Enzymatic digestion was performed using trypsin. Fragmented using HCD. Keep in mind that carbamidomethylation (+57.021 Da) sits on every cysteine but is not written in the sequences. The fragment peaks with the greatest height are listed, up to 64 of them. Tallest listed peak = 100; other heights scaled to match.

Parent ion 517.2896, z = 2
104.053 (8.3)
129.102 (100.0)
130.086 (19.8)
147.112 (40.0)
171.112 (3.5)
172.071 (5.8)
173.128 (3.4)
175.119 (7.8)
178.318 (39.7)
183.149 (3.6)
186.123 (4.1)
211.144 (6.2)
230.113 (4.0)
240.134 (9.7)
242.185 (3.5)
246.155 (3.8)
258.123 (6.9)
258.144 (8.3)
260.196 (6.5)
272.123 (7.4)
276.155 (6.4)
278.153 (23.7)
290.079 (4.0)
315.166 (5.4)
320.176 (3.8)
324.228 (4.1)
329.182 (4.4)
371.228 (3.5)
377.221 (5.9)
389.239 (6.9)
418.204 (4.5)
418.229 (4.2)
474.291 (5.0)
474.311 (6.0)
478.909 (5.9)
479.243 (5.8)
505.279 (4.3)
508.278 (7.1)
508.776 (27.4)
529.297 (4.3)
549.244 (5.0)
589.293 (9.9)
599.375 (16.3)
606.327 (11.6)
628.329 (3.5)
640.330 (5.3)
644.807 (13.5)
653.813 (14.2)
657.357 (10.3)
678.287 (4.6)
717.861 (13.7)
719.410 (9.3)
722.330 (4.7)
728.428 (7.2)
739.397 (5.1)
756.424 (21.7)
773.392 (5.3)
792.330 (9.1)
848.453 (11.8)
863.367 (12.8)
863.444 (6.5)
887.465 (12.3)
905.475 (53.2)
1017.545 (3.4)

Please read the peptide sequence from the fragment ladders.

For the precursor at m/z 517.2896 in charge state 2+, the neutral mass is 1032.565 Da.

For the y series, read from the C-terminus and start from water plus a proton (19.018):
y1 147.112: +128.094 = K
y2 278.153: +131.041 = M
y3 377.221: +99.068 = V
y4 505.279: +128.058 = Q
y5 606.327: +101.048 = T
y6 719.410: +113.083 = L/I
y7 848.453: +129.043 = E
y8 905.475: +57.022 = G
Subtract the last y ion from the whole peptide (MH+): 128.10 = K

The b series goes from the N-terminus, and its starting value is a proton (1.007):
b2 186.123: +185.116 = a gap consistent with G + K
b3 315.166: +129.043 = E
b5 529.297: +214.131 = a gap consistent with L/I + T
b6 657.357: +128.060 = Q
b7 756.424: +99.067 = V
b8 887.465: +131.041 = M
(MH+ - H2O) less the final b ion: 128.10 = K

Peptide matched to the spectrum: KGELTQVMK, computed mass 1032.564 Da. These steps cannot tell L from I.

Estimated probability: 0.99
What each peak is:
ion	m/z
y_1	147.112
y_2	278.153
y_3	377.221
y_4	505.279
y_5	606.327
y_6	719.410
y_7	848.453
y_8	905.475
b_2	186.123
b_3	315.166
b_5	529.297
b_6	657.357
b_6^2	329.182
b_7	756.424
b_8	887.465
y_1-H2O	129.102
y_1-NH3	130.086
b_6-NH3	640.330
b_6-H2O^2	320.176
b_7-NH3	739.397
a_7	728.428
parent-H2O^2	508.278
parent-NH3^2	508.776
int(TQ)	230.113
immonium M	104.053